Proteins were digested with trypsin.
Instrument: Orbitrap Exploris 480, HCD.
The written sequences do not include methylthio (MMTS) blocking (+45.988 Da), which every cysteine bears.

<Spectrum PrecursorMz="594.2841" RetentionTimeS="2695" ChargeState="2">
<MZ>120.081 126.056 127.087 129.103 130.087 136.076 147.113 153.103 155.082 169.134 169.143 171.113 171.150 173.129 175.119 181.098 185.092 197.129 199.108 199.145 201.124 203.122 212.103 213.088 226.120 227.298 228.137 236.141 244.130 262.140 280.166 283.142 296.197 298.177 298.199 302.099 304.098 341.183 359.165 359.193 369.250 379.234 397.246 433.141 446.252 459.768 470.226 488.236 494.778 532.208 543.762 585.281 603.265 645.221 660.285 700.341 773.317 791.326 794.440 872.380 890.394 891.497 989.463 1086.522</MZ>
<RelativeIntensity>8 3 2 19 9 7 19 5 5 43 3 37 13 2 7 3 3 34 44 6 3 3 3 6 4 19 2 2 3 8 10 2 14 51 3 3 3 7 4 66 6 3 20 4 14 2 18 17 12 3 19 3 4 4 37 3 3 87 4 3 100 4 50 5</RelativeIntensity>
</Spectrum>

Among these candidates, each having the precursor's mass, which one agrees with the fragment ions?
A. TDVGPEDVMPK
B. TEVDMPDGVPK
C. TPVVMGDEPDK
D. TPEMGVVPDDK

C; TPVVMGDEPDK.

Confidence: confident, 99%
Fragment assignments:
y8: 890.394
y7: 791.326
y3: 359.193
b3: 298.177
y9: 989.463
b2: 199.108
internal-PV-CO: 169.134
y6: 660.285
a2: 171.113
internal-PV: 197.129
b4: 397.246
y1-H2O: 129.103
y10++: 543.762
y1: 147.113
y4-H2O: 470.226
y4: 488.236
internal-PVV: 296.197
internal-VV-CO: 171.150
b3-H2O: 280.166
y1-NH3: 130.087
y2: 262.140
y3-H2O: 341.183
internal-VV: 199.145
internal-PD: 213.088
a4: 369.250
y10: 1086.522
y5: 603.265
internal-MGDE: 433.141
internal-MGD: 304.098
internal-GDE: 302.099
b4-H2O: 379.234
b2-H2O: 181.098
internal-PD-CO: 185.092
y7-H2O: 773.317
b7: 700.341
parent-H2O++: 585.281
y8-H2O: 872.380
y2-H2O: 244.130